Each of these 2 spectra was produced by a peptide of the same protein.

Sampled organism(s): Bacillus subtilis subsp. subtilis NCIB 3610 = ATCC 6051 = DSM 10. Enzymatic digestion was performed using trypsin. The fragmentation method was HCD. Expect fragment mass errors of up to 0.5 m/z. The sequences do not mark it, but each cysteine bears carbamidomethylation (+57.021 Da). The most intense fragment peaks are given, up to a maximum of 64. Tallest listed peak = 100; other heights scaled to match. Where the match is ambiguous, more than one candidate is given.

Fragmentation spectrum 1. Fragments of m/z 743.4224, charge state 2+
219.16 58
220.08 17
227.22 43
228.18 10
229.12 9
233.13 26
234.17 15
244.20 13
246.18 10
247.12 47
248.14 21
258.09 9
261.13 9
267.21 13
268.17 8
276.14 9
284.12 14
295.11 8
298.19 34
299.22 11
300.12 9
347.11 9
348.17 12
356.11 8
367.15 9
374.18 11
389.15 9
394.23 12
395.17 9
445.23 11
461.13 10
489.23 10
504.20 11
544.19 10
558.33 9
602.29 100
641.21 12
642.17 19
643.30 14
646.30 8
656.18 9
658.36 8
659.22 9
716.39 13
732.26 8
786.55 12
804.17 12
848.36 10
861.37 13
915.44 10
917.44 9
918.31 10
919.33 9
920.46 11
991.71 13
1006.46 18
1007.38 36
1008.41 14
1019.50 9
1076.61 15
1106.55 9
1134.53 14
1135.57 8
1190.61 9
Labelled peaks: 246.18 is y2 +VK; 347.11 is y3 +T; 646.30 is y6 +VEA; 1006.46 is y9 +SCI; 602.29 is y11^2 +PV; 658.36 is y12^2 +L; 284.12 is b3 +LGL
Leading candidate: LGLPVSCIVEATVK
Assignment confidence: confident

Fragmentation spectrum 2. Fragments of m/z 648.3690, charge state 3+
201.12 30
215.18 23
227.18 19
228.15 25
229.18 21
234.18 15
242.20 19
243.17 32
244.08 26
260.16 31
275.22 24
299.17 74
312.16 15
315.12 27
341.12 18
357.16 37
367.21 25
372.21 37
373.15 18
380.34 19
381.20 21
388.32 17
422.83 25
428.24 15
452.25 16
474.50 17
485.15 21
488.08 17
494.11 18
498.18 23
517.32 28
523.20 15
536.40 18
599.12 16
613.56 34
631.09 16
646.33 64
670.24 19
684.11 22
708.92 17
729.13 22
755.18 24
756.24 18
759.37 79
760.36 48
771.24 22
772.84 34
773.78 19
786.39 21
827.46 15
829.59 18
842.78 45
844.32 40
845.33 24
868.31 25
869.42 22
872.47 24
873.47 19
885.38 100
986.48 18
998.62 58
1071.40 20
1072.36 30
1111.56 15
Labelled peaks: 275.22 is y2 +KK; 388.32 is y3 +L; 517.32 is y4 +E; 646.33 is y5 +E; 759.37 is y6 +I; 380.34 is y6^2; 872.47 is y7 +I; 986.48 is y8 +N; 494.11 is y8^2; 786.39 is y13^2; 842.78 is y14^2 +L; 260.16 is b2 +MK; 488.08 is b4 +LD; 844.32 is b7 +QID; 422.83 is b7^2; 1071.40 is b9 +LN; 536.40 is b9^2; 243.17 is b2-NH3; 760.36 is y6+i; 845.33 is b7+i
Leading candidate: MKLDQIDLNIIEELKK
Assignment confidence: confident

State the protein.
HTH-type transcriptional regulator LrpC (lrpC, P96582).

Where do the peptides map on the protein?
MKLDQIDLNIIEELKK (1-16), LGLPVSCIVEATVK (61-74).

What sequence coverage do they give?
Sequence coverage: 30/144 residues, 21%.